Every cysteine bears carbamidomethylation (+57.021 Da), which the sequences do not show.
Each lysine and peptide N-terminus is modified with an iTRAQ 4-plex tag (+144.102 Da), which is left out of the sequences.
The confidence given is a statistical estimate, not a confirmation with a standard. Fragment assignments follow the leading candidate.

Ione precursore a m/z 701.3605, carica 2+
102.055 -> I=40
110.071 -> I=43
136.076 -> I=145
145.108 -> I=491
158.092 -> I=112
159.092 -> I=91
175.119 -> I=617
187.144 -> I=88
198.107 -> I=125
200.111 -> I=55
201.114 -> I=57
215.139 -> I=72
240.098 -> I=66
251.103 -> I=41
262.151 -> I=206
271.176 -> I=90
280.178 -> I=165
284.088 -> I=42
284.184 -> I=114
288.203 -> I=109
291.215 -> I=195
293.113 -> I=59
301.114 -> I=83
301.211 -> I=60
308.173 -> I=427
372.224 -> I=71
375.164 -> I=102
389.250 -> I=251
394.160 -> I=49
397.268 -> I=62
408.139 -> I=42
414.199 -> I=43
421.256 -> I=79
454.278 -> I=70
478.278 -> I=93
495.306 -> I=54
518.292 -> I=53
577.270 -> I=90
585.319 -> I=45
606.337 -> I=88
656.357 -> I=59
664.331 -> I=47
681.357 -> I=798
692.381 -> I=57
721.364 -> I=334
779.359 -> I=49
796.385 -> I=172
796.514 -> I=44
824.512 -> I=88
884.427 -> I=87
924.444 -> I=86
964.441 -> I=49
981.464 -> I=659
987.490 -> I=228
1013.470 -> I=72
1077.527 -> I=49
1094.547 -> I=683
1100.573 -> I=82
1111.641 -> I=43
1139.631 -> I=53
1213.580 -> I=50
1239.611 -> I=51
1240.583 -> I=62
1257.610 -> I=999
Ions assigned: y(1) +R (175.119) | y(2) +L (288.203) | y(3) +T (389.250) | y(4) +E (518.292) | y(5) +Y (681.357) | y(6) +D (796.385) | y(7) +Q (924.444) | y(8) +G (981.464) | y(9) +L (1094.547) | b(1) +Y (308.173) | b(2) +L (421.256) | b(3) +G (478.278) | b(4) +Q (606.337) | b(5) +D (721.364) | b(6) +Y (884.427) | b(7) +E (1013.470) | y(1)-17 (158.092) | y(2)-17 (271.176) | y(3)-17 (372.224) | y(5)-17 (664.331) | y(6)-17 (779.359) | y(8)-17 (964.441) | y(9)-17 (1077.527) | a(1) (280.178) | internal TL-28 (187.144) | internal TL (215.139) | internal YE (293.113) | internal GQD (301.114) | internal YET (394.160) | internal DYE (408.139) | internal LGQD (414.199) | imm E (102.055) | imm Y (136.076) | whole tag (145.108)
Candidate: YLGQDYETLR (confidence 99%)
Modified residues: only the fixed ones; Calculated mass: 1400.7058 Da; Explained intensity: 66%; Backbone bonds with an ion: 9 of 9; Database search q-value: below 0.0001; From protein: Calpain-1 catalytic subunit (Capn1, O35350); Protein positions: 37-46; Protein's organism: Mus musculus

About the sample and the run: The specimen is from Mus musculus. Conditions of this sample: material: sperm; itraq mix: Cmtm4 knockout and wild type. Digested with trypsin. Acquired on Q Exactive.